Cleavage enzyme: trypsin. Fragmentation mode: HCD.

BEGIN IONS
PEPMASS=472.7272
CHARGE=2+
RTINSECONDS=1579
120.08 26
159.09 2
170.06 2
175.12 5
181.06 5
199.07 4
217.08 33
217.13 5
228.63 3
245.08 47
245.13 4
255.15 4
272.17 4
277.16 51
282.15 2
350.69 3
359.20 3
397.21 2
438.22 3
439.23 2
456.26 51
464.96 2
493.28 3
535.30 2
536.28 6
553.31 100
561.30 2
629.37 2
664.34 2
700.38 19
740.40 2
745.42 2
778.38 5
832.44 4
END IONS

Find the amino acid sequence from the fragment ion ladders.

The precursor at m/z 472.7272 with charge 2+ has a neutral mass of 943.440 Da.

y series, read from the C-terminus, starting from water plus a proton (19.018):
y1 175.12: +156.10 = R
y2 272.17: +97.05 = P
y3 359.20: +87.03 = S
y4 456.26: +97.06 = P
y5 553.31: +97.05 = P
y6 700.38: +147.07 = F
Intact peptide (MH+) less the final y ion: 244.07 = tentatively D + E, order unknown

These steps get as far as [gap 244.07]FPPSPR, leaving the gaps open.

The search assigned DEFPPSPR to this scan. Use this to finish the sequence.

244.07 = DE (calculated 244.070)
Whole peptide: calculated 943.440 Da, measured 943.440.

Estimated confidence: 99%
Annotated peaks:
m/z 120.08: F immonium
m/z 175.12: y1
m/z 217.08: a2
m/z 217.13: int. FP-CO
m/z 228.63: y4(2+)
m/z 245.08: b2
m/z 245.13: int. FP
m/z 255.15: y2-NH3
m/z 272.17: y2
m/z 277.16: y5(2+)
m/z 282.15: int. PPS
m/z 350.69: y6(2+)
m/z 359.20: y3
m/z 439.23: y4-NH3
m/z 456.26: y4
m/z 535.30: y5-H2O
m/z 536.28: y5-NH3
m/z 553.31: y5
m/z 700.38: y6